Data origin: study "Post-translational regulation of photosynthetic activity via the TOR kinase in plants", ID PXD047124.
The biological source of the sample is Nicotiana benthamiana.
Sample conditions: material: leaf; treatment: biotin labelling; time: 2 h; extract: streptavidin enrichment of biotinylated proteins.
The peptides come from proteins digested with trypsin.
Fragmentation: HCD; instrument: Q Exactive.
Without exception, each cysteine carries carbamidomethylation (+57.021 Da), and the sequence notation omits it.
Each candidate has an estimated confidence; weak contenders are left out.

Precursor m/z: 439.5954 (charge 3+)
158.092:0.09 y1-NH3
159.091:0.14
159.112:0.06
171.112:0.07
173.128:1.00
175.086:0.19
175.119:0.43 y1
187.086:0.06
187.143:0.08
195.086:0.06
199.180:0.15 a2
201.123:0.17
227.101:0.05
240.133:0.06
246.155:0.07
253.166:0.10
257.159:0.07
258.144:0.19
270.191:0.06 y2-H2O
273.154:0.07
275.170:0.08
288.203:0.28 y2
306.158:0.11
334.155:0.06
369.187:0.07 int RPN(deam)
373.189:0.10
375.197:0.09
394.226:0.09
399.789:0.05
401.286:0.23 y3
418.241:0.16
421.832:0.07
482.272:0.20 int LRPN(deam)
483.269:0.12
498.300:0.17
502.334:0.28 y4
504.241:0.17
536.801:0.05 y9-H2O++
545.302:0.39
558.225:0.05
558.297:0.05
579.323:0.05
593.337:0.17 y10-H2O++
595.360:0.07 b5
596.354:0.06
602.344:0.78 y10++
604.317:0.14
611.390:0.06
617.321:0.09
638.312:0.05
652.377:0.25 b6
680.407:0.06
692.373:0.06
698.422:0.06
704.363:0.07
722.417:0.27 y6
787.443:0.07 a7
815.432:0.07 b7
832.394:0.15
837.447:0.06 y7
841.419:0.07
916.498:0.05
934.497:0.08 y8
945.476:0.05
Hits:
- ILRPN(deam)GYTIIR, 98%
PTMs: deamidation on N5
Error: +2.4 ppm
Matched intensity: 41%
Bond coverage: 9 of 10
Observed mass: 1315.764 Da
Order taken from the database: L2-R3